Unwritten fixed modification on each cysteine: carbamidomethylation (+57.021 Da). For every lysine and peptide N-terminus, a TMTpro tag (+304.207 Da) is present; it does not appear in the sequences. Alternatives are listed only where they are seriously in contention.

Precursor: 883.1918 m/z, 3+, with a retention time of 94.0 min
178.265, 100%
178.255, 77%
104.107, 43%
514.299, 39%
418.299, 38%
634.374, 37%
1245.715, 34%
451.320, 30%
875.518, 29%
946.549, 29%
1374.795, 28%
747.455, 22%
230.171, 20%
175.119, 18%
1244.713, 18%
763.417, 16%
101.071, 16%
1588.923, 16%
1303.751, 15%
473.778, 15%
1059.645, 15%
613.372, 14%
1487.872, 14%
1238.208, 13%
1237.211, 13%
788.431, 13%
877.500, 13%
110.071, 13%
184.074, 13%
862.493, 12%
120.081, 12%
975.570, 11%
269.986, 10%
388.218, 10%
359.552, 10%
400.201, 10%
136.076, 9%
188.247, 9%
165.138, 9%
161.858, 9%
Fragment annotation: [(514.299, "y4"), (418.299, "b1"), (634.374, "b3"), (875.518, "b5"), (946.549, "b6"), (1374.795, "y9"), (747.455, "b4"), (175.119, "y1"), (101.071, "immonium Q"), (1588.923, "y11"), (1303.751, "y8"), (1059.645, "b7"), (613.372, "y5"), (1487.872, "y10"), (1237.211, "b17++")]
Assignment: LSEIQALTLAEEKVPLER [0.99]
Chemical formula: C106[13C]14H205N25[15N]4O36
Calculated monoisotopic mass: 2646.5453 Da
Precursor mass error: +3.1 ppm
Explained intensity: 39%
Cleavages seen: 12 of 17
Protein: Protein arginine methyltransferase NDUFAF7, mitochondrial (Ndufaf7, Q9CWG8)
Residues: 156-173
Observed mass: 2646.554 Da

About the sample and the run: Organism: Mus musculus. The sample: material: heart. The peptides come from proteins digested with trypsin. Setup: Orbitrap Fusion Lumos, HCD.